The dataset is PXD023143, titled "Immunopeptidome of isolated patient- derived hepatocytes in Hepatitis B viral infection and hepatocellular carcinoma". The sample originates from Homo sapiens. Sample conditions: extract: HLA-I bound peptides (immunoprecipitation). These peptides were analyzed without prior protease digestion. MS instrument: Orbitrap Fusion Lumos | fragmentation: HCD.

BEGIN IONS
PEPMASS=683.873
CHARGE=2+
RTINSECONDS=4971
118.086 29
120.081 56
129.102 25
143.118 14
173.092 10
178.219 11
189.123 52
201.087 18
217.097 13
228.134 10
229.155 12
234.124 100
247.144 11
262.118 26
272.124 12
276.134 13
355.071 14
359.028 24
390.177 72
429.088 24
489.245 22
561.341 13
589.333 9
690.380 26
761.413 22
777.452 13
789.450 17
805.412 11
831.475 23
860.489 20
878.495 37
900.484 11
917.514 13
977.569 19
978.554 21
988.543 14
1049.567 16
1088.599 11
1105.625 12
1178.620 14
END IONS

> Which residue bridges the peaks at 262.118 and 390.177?
Taking the difference yields 128.059, in agreement with glutamine (Q), residue mass 128.059.

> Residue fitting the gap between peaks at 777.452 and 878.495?
The peaks are 101.043 apart, matching threonine (T) with residue mass 101.048.

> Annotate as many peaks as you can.
118.086 is y1, 120.081 is Imm-F, 173.092 is int. AE-CO, 189.123 is y2, 201.087 is int. AE, 228.134 is int. QV, 234.124 is a2, 262.118 is b2, 272.124 is int. AEA, 276.134 is int. FQ, 390.177 is b3, 489.245 is b4, 777.452 is y7, 831.475 is b7, 860.489 is y8-H2O, 878.495 is y8, 977.569 is y9, 1088.599 is y10-NH3, 1105.625 is y10, 1178.620 is b10

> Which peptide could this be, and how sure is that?
NFQVTKLFAEAV [99%]

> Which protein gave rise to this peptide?
Carbamoyl-phosphate synthase [ammonia], mitochondrial (CPS1, P31327), residues 1466 to 1477.